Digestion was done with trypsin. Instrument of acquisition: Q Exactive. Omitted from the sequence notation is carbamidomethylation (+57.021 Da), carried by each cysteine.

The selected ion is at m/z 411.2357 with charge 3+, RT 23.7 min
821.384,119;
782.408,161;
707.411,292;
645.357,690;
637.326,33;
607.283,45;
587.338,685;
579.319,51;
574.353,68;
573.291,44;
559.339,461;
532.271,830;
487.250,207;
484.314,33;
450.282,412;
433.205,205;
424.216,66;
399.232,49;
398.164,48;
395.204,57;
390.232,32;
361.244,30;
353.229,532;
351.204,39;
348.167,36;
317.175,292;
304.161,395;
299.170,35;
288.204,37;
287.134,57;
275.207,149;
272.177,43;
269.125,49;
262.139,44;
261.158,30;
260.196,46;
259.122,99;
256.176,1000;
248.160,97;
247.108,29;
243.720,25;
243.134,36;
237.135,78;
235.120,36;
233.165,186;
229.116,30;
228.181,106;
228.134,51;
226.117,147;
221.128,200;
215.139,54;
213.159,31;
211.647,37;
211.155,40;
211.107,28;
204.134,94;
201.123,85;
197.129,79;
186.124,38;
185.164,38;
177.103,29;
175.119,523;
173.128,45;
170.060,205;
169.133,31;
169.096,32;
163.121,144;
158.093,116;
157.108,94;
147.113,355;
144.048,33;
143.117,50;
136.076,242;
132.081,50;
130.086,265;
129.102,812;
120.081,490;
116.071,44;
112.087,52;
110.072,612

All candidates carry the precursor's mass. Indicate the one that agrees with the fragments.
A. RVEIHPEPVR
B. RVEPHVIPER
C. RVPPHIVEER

Answer: C

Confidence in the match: very high
Marked peaks:
immonium H: 110.072
immonium R-NH3: 112.087
b2-NH3 2+: 120.081
y1-H2O: 157.108
y1-NH3: 158.093
VP-CO internal: 169.133
y1: 175.119
IV-CO internal: 185.164
VP internal: 197.129
VE-CO internal: 201.123
VE-H2O internal: 211.107
IV internal: 213.159
a2: 228.181
VE internal: 229.116
PH internal: 235.120
b2: 256.176
y2-NH3: 287.134
y2: 304.161
b3: 353.229
y3: 433.205
b4: 450.282
y4: 532.271
b5: 587.338
y5: 645.357
y6: 782.408